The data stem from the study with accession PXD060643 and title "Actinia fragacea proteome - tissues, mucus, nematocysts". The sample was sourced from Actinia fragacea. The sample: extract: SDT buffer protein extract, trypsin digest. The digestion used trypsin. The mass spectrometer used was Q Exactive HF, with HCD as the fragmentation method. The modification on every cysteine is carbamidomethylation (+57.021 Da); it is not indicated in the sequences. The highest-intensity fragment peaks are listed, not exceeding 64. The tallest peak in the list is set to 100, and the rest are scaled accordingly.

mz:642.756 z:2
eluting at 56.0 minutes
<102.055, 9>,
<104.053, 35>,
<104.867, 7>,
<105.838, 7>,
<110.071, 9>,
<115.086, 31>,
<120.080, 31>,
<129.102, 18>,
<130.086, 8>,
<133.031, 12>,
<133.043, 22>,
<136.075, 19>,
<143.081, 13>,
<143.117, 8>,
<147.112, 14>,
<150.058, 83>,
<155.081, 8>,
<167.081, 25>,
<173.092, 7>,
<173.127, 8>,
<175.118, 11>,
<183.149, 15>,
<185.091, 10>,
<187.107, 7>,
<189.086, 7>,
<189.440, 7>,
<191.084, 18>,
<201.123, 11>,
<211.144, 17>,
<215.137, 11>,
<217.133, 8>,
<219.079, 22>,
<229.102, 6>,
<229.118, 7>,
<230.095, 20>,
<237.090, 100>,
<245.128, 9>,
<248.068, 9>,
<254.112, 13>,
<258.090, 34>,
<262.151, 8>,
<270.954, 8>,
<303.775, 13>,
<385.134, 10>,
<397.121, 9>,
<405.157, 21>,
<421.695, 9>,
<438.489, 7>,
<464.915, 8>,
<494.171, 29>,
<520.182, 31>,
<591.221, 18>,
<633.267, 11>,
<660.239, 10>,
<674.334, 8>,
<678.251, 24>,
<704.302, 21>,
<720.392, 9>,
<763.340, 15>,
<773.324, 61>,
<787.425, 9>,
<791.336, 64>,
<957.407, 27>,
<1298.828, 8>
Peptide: LPFCDASPCSM
Estimated probability: 99%
Modifications: only the fixed ones; Chemical formula: C53H81N13O18S3; Bond coverage: 7 of 10; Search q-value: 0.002; Precursor neutral mass: 1283.497 Da; Residues whose order the peaks leave open: L1-P2, F3-D5
Peak identities:
y1: 150.058
y2: 237.090
y3: 397.121
y4: 494.171
b2: 211.144
b5: 633.267
b6: 704.302
b7: 791.336
y2-H2O: 219.079
b7-H2O: 773.324
a2: 183.149
a7: 763.340
int. SP-H2O: 167.081
int. SP: 185.091
int. PF-CO: 217.133
int. PC-CO: 230.095
int. PF: 245.128
int. CS: 248.068
int. PC: 258.090
int. PFC: 405.157
int. PFCD: 520.182
int. PFCDA: 591.221
int. PFCDAS: 678.251
imm. M: 104.053
imm. F: 120.080
imm. C(cam): 133.043